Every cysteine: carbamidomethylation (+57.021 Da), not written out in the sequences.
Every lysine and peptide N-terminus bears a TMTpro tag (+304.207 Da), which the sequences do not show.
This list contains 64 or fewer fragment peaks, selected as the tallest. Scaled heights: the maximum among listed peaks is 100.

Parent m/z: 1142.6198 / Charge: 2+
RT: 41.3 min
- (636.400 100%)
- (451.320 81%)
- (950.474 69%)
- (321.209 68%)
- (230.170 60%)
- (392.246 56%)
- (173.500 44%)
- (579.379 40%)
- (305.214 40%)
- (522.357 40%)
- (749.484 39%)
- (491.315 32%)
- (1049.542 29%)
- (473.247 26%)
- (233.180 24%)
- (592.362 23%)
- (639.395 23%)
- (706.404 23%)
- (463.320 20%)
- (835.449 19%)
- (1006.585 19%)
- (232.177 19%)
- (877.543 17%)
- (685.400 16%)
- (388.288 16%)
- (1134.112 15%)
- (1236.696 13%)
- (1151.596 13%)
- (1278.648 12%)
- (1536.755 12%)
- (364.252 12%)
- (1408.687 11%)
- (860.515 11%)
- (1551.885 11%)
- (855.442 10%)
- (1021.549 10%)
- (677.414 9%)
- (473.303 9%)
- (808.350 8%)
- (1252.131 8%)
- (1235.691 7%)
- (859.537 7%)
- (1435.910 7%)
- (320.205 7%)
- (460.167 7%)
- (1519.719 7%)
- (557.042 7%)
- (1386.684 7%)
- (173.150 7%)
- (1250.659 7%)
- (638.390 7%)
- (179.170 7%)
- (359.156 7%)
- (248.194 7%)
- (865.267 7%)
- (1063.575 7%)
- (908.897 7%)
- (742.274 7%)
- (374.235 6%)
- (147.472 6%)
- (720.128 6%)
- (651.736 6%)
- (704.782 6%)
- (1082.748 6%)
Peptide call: SVTNEDVTQEQLGGAK, probability 99%
Calculated monoisotopic mass: 2283.2203 Da
Mass error: +2.1 ppm
Cleavages seen: 14 of 15
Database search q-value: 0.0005
Protein match: Propionyl-CoA carboxylase beta chain, mitochondrial (Pccb, P07633)
Assignments:
451.320	y1
522.357	y2
579.379	y3
636.400	y4
749.484	y5
877.543	y6
1006.585	y7
1235.691	y9
392.246	b1
491.315	b2
592.362	b3
706.404	b4
835.449	b5
950.474	b6
1049.542	b7
1278.648	b9
860.515	y6-NH3
473.303	b2-H2O
364.252	a1
463.320	a2
1021.549	a7
1250.659	a9
1134.112	prec-NH3++
359.156	internal TQE
460.167	internal TNED
305.214	tag ion

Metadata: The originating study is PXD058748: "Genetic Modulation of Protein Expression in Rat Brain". Organism of origin: Rattus norvegicus. Recorded for this sample: material: whole brain. The proteins were cleaved with trypsin. Precursors were fragmented using HCD; instrument: Orbitrap Fusion.